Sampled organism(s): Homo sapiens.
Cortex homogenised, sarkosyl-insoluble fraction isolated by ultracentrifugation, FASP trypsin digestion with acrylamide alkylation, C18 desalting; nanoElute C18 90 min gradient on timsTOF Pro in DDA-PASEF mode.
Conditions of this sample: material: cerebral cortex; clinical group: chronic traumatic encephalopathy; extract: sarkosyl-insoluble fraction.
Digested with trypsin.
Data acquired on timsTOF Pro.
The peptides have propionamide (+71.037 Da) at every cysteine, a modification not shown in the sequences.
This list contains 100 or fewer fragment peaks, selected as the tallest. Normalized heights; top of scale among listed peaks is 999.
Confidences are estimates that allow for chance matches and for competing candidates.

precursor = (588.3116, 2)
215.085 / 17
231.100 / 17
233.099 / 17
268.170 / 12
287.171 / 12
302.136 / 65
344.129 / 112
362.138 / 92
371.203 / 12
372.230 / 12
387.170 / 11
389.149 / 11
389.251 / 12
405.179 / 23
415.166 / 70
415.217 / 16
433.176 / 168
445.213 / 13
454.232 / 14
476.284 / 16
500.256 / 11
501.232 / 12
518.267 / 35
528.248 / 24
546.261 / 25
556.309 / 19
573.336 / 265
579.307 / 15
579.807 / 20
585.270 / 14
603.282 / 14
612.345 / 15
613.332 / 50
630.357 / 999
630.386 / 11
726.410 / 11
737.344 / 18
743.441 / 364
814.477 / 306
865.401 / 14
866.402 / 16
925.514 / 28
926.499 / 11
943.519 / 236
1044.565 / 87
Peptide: MTEAIGPSTIR, probability 0.99
Elemental formula: C49H86N14O17S
Precursor error: +6.0 ppm
Share of listed intensity explained: 95%
Bonds covered: 8 of 10
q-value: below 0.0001
From protein: Major vault protein (MVP, Q14764)
Position in protein: 798-808
Taxon: Homo sapiens
Precursor neutral mass: 1174.609 Da
Specificity: one end was not made by the enzyme
Ions assigned: 215.09 -> b2-H2O, 233.10 -> b2, 287.17 -> y5²⁺, 302.14 -> int TEA, 344.13 -> b3-H2O, 362.14 -> b3, 372.23 -> y7²⁺, 389.25 -> y3, 405.18 -> a4, 415.17 -> b4-H2O, 415.22 -> int TEAI, 433.18 -> b4, 476.28 -> y4, 518.27 -> a5, 528.25 -> b5-H2O, 546.26 -> b5, 556.31 -> y5-NH3, 573.34 -> y5, 579.31 -> prec-H2O²⁺, 579.81 -> prec-H2O²⁺ isotope, 585.27 -> b6-H2O, 603.28 -> b6, 612.35 -> y6-H2O, 613.33 -> y6-NH3, 630.36 -> y6, 726.41 -> y7-NH3, 743.44 -> y7, 814.48 -> y8, 925.51 -> y9-H2O, 926.50 -> y9-NH3, 943.52 -> y9, 1044.57 -> y10